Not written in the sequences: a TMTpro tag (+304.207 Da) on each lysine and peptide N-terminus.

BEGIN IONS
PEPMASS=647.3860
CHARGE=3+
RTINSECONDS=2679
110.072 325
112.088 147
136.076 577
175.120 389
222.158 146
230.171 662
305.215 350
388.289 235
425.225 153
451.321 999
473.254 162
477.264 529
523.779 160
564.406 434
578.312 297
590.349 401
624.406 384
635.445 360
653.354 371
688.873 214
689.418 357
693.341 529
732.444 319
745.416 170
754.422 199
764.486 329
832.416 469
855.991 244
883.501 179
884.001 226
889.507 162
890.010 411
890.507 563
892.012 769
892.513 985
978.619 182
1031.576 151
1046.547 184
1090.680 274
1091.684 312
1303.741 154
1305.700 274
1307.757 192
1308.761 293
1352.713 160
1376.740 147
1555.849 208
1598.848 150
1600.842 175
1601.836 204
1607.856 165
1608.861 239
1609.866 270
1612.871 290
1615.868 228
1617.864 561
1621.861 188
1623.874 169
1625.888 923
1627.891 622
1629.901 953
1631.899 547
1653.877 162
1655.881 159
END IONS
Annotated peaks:
  451.321 y(1) +K
  564.406 y(2) +L
  635.445 y(3) +A
  764.486 y(4) +E
  978.619 y(6) +TL
  624.406 y(8)(2+) +RL
  732.444 y(10)(2+) +TD
  477.264 b(2) +GD
  578.312 b(3) +T
  693.341 b(4) +D
  425.225 b(5)(2+) +R
  1305.700 b(9)
  653.354 b(9)(2+)
  1376.740 b(10) +A
  688.873 b(10)(2+)
  745.416 b(11)(2+) +L
  832.416 b(5)-NH3
  473.254 b(6)-NH3(2+)
  1046.547 b(7)-NH3
  523.779 b(7)-NH3(2+)
  112.088 Imm-R-NH3
  305.215 tag ion
Interpretation: GDTDRLTLEALK [firm, 99%]
Theoretical neutral mass: 1939.1235 Da | Mass error: +6.5 ppm | Explained intensity: 33% | Bonds covered: 9 of 11 | From protein: Arpin (Arpin, Q9D0A3) | Residues whose order the peaks leave open: G1-D2, T7-L8

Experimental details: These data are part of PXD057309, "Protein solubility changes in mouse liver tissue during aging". The biological material was derived from Mus musculus. The study examines how protein solubility changes in mouse liver with age, profiling soluble and insoluble (insolubilome) protein fractions. Liver tissue fractions from mice of different ages were TMT 18-plex labelled, pooled and fractionated, so each run holds all conditions. Sample conditions: run type: fraction series; material: liver; fraction: 40. enzyme=trypsin. Instrument: Orbitrap Exploris 480 (fragmentation by HCD).